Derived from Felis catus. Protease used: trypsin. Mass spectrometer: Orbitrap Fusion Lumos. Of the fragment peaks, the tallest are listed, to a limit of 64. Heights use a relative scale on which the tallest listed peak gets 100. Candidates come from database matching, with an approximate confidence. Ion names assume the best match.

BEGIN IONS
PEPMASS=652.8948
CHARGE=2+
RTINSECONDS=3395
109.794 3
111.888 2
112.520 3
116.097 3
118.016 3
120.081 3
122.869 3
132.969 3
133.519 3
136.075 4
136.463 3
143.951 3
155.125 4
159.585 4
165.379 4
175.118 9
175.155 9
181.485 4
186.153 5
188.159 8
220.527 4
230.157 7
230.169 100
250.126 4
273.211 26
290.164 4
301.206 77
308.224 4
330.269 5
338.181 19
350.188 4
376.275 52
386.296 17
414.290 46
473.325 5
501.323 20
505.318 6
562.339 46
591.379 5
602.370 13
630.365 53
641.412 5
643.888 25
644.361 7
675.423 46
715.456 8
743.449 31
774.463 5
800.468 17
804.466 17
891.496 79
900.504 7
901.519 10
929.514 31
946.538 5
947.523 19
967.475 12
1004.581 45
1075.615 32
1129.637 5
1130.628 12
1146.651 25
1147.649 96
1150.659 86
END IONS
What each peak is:
* 376.28 = y1 +K(+229.16)
* 505.32 = y2 +E
* 562.34 = y3 +G
* 675.42 = y4 +L
* 804.47 = y5 +E
* 891.50 = y6 +S
* 1004.58 = y7 +I
* 301.21 = b1 +(+229.16)-A
* 414.29 = b2 +I
* 501.32 = b3 +S
* 630.37 = b4 +E
* 743.45 = b5 +L
* 800.47 = b6 +G
* 929.51 = b7 +E
* 273.21 = a1
* 386.30 = a2
* 473.33 = a3
* 602.37 = a4
* 715.46 = a5
* 901.52 = a7
* 643.89 = parent-H2O++
* 230.17 = tag ion
Peptide: (+229.16)-AISELGEK(+229.16)
Conf.: very strong, 99%
PTMs: a TMT 6/10/11-plex tag on the N-terminus and a TMT 6/10/11-plex tag on K8 | Precursor mass error: -0.2 ppm | Explained intensity: 63% | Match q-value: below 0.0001 | Protein: Dihydrolipoyllysine-residue succinyltransferase component of 2-oxoglutarate dehydrogenase complex, mitochondrial (DLST, A0ABI8ACZ6) | Protein positions: 352-359 | Species: Felis catus | Neutral mass: 1303.775 Da | Order not fixed by the main ion series: none